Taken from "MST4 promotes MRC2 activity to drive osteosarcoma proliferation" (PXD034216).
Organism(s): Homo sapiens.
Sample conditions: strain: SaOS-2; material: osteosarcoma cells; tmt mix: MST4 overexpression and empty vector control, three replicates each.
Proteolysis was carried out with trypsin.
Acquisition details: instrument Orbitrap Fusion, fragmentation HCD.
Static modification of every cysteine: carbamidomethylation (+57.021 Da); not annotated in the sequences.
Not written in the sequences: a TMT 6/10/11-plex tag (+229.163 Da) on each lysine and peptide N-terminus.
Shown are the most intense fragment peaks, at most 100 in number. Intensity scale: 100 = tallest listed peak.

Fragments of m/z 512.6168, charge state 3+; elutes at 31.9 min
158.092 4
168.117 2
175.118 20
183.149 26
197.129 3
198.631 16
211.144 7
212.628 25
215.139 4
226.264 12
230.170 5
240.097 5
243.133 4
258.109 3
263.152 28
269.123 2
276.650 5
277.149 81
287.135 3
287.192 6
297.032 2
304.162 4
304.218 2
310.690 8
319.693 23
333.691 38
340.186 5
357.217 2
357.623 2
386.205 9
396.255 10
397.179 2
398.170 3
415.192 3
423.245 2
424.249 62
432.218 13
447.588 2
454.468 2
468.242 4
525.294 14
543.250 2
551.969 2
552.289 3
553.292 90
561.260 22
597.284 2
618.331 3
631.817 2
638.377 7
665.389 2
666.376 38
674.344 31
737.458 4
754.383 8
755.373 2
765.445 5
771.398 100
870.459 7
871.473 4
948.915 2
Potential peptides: {"GHELVPLEQER": "almost certain, 99%"}
Modified residues: only the fixed ones; Molecular formula: C64[13C]4H111N18[15N]O21; Calculated monoisotopic mass: 1534.8306 Da; Intensity explained: 82%; Cleavages seen: 10 of 10; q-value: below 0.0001; Protein: E3 ubiquitin-protein ligase TRIM47 (TRIM47, Q96LD4); Order taken from the database: none
Peaks accounted for: 175.118 is y1+ | 304.162 is y2+ | 432.218 is y3+ | 561.260 is y4+ | 674.344 is y5+ | 771.398 is y6+ | 386.205 is y6++ | 870.459 is y7+ | 287.192 is b1+ | 424.249 is b2+ | 212.628 is b2++ | 553.292 is b3+ | 277.149 is b3++ | 666.376 is b4+ | 333.691 is b4++ | 765.445 is b5+ | 158.092 is y1-NH3+ | 287.135 is y2-NH3+ | 415.192 is y3-NH3+ | 543.250 is y4-H2O+ | 396.255 is a2+ | 525.294 is a3+ | 638.377 is a4+ | 183.149 is internal PL-CO | 197.129 is internal VP | 211.144 is internal PL | 215.139 is internal EL-CO | 240.097 is internal EQ-H2O | 243.133 is internal EL | 258.109 is internal EQ | 340.186 is internal PLE | 468.242 is internal PLEQ | 597.284 is internal PLEQE | 230.170 is intact tag